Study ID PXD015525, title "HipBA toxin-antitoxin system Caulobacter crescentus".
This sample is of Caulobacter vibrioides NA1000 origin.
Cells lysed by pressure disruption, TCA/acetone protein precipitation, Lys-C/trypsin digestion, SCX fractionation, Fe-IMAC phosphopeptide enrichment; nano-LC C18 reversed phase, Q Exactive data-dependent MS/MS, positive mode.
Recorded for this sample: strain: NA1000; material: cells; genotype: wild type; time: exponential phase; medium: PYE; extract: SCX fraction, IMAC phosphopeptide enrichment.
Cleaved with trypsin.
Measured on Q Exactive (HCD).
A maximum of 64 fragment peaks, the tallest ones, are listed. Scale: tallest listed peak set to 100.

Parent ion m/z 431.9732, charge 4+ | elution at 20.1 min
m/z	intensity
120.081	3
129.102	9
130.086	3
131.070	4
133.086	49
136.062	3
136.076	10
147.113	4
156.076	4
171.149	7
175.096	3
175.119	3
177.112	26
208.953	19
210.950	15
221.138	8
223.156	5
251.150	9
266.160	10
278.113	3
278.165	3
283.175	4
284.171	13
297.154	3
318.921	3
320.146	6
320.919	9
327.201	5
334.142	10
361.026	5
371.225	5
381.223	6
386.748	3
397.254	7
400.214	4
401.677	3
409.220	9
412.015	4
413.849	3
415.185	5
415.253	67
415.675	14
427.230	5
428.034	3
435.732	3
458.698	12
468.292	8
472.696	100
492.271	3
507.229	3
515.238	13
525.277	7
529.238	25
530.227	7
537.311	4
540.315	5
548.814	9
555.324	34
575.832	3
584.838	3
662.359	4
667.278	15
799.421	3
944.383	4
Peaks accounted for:
b7++: 472.696
y5: 555.324
b8++: 529.238
b5: 667.278
b6++: 415.675
y2: 284.171
b5++: 334.142
Y immonium: 136.076
y2-H2O: 266.160
internal SALH: 409.220
y1-H2O: 129.102
y4: 468.292
y3: 397.254
y1: 147.113
b7: 944.383
y5-H2O: 537.311
y1-NH3: 130.086
y5++: 278.165
Best hit: DREEHYNLISALHK (confident, 99%)
Modifications: none
Formula: C75H117N23O24
Calculated mass: 1723.8642 Da
Precursor error: -0.3 ppm
Protein: Replication-associated recombination protein A (CCNA_01342, A0A0H3C719)
Residues: 243-256
Species: Caulobacter vibrioides
Observed mass: 1723.864 Da